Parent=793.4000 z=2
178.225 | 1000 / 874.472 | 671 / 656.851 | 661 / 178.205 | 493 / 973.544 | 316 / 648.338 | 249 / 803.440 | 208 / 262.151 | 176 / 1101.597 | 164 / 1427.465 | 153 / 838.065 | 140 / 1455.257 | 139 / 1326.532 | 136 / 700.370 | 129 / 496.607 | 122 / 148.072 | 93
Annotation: 262.151: y2; 648.338: y11-NH3^2; 656.851: y11^2; 700.370: y12^2; 803.440: y6; 874.472: y7; 973.544: y8; 1101.597: y9
ID: DASPNQVAEK[GG]VASR (99%)
Mods: a diglycine remnant of ubiquitin on K10
Formula: C64H108N22O25
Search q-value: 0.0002
Source protein: ER membrane protein complex subunit 8 (EMC8, O43402)
Protein positions: 101-114
Precursor neutral mass: 1584.785 Da
Residues the ladder does not order: D1-A2, P4-N5, E9-A12, S13-R14

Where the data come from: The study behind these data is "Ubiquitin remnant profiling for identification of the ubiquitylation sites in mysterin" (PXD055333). Source organism: Homo sapiens. Experimental condition: strain: HEK293T; material: cells; genotype: mysterin RZ finger mutant (H4509A) overexpression; extract: K-ε-GG ubiquitin remnant peptide enrichment. Peptides were generated by digestion with trypsin. Fragmentation: HCD; instrument: Orbitrap Fusion Lumos.